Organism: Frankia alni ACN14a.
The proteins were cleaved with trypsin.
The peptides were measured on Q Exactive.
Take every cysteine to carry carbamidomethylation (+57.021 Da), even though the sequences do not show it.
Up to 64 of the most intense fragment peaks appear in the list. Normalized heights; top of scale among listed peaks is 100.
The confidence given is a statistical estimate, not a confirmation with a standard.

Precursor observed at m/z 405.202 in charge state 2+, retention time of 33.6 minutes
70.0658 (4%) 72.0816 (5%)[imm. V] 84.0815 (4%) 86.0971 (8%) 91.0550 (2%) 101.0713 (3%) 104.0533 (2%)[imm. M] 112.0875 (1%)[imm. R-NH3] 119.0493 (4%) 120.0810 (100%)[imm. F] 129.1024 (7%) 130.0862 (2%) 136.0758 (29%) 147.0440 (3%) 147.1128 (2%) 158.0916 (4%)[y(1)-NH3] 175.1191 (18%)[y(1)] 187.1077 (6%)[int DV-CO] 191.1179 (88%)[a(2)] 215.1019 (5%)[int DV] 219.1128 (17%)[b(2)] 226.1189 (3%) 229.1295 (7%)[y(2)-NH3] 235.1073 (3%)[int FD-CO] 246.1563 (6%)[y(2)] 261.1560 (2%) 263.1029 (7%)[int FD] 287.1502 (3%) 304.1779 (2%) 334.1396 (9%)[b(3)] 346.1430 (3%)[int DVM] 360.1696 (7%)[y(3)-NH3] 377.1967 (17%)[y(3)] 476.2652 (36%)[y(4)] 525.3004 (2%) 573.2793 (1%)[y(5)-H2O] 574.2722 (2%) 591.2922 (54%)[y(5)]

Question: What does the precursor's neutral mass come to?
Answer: With 1.00728 as the proton mass, (m/z − 1.00728) × 2 = 808.389 Da.

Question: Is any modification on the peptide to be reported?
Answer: No, nothing to report.

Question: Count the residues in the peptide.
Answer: 7 residues in total.

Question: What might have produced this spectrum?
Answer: AFDVMAR, very high

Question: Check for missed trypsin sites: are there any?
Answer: Missed sites: 0.

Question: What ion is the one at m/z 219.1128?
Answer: The ion observed at m/z 219.1128 is b(2). It represents the first 2 residues (AF), charge 1+.